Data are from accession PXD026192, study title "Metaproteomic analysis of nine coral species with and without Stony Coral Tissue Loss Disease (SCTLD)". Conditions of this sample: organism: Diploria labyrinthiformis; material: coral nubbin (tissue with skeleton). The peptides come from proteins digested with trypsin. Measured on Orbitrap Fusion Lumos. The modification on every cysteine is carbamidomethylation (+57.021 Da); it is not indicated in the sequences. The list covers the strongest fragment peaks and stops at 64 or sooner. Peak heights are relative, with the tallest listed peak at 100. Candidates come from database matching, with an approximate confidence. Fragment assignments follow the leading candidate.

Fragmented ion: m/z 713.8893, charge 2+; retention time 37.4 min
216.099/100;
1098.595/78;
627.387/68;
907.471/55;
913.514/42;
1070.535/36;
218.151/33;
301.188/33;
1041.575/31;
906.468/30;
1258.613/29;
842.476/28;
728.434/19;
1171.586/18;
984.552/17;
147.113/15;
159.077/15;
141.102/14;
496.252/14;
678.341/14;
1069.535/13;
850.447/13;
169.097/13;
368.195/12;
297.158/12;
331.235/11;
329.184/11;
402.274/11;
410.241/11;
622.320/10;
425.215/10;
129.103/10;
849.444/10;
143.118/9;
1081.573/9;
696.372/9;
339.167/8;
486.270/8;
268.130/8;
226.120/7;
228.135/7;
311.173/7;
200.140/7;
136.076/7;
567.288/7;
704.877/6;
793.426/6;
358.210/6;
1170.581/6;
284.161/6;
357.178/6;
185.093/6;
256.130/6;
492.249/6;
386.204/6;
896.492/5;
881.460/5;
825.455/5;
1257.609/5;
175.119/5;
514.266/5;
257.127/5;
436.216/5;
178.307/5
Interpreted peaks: 147.11: y1 | 218.15: y2 | 331.24: y3 | 402.27: y4 | 627.39: y6 | 728.43: y7 | 842.48: y8 | 913.51: y9 | 984.55: y10 | 1041.58: y11 | 1098.60: y12 | 159.08: b2 | 216.10: b3 | 329.18: b4 | 386.20: b5 | 514.27: b7 | 129.10: y1-18 | 200.14: y2-18 | 825.46: y8-17 | 896.49: y9-17 | 1081.57: y12-17 | 311.17: b4-18 | 368.20: b5-18 | 425.22: b6-18 | 496.25: b7-18 | 567.29: b8-18 | 301.19: a4 | 358.21: a5 | 486.27: a7 | 704.88: precursor-18(2+) | 226.12: int. PQ | 228.14: int. GGL | 257.13: int. AAN | 297.16: int. PQA | 410.24: int. PQAI
First choice: TGGLGGAANTPQAIAK
Confidence: near certain
Lower-ranked matches: n/a
Modified residues: none | Intensity explained: 65% | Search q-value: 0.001 | Neutral mass: 1425.764 Da | Order not shown by the fragments: T1-G2, P11-Q12